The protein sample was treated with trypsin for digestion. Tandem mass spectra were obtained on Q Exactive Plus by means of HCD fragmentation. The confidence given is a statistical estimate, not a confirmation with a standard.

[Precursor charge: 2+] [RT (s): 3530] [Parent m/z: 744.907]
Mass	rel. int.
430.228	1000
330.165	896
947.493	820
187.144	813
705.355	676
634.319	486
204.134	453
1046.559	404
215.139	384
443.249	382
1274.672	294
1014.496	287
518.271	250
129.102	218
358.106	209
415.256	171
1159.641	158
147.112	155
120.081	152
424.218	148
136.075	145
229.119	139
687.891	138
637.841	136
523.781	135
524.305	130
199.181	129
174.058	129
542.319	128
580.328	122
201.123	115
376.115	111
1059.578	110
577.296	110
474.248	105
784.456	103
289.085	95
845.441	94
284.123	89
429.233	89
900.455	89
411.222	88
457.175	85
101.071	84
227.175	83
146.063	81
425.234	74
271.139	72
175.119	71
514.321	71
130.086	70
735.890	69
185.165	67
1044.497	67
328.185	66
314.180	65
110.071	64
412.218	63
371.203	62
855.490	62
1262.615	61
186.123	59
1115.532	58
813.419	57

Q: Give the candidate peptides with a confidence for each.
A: TLDLVK[GG]AGFPEGK [very strong]

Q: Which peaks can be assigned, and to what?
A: 430.228 -> y4, 330.165 -> b3, 947.493 -> y8, 187.144 -> a2, 705.355 -> y7, 634.319 -> y6, 204.134 -> y2, 1046.559 -> y9, 215.139 -> b2, 443.249 -> b4, 1274.672 -> y11, 518.271 -> K[GG]AGF internal, 129.102 -> y1-H2O, 415.256 -> a4, 1159.641 -> y10, 147.112 -> y1, 120.081 -> imm(F), 229.119 -> LD internal, 637.841 -> y11++, 523.781 -> y9++, 524.305 -> b5-H2O, 542.319 -> b5, 580.328 -> y10++, 201.123 -> LD-CO internal, 1059.578 -> b9, 577.296 -> y5, 474.248 -> y8++, 784.456 -> b6, 284.123 -> PEG internal, 425.234 -> b4-H2O, 514.321 -> a5, 130.086 -> y1-NH3, 328.185 -> DLV internal, 314.180 -> K[GG]A internal, 412.218 -> y4-H2O, 371.203 -> K[GG]AG internal, 855.490 -> b7, 186.123 -> y2-H2O